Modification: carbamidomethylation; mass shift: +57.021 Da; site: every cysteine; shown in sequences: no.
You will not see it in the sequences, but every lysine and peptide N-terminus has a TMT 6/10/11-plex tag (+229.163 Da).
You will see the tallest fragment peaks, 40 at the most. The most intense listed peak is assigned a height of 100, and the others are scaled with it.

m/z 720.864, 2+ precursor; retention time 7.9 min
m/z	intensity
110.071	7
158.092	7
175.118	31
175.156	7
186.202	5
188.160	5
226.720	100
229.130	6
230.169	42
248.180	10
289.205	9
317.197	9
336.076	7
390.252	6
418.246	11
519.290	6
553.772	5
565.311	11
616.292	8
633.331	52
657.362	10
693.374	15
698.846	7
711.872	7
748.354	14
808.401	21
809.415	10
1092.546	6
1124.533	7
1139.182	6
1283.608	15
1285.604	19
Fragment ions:
| m/z | ion |
|---|---|
| 158.092 | y1-NH3 |
| 175.118 | y1 |
| 229.130 | y2-NH3 |
| 230.169 | cleaved tag |
| 289.205 | a1 |
| 317.197 | b1 |
| 390.252 | a2 |
| 418.246 | b2 |
| 519.290 | y5 |
| 553.772 | y10-H2O++ |
| 565.311 | b3 |
| 616.292 | y6-NH3 |
| 633.331 | y6 |
| 693.374 | b4 |
| 711.872 | parent-H2O++ |
| 748.354 | y7 |
| 808.401 | b5 |
| 809.415 | b5 iso1 |
| 1124.533 | b8 |
Putative peptide: STFQN[+0.9840]NTTAAR, 99%
Calculated monoisotopic mass: 1439.7208 Da; Explained intensity: 58%; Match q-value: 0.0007; Precursor neutral mass: 1439.713 Da; Residues the ladder does not order: none

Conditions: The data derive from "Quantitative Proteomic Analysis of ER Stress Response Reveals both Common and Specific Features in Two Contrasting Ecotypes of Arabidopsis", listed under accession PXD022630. Sample organism: Arabidopsis thaliana. The sample: material: whole seedlings. The digest was prepared with trypsin. The fragmentation method was HCD, and the measurements were made on Q Exactive.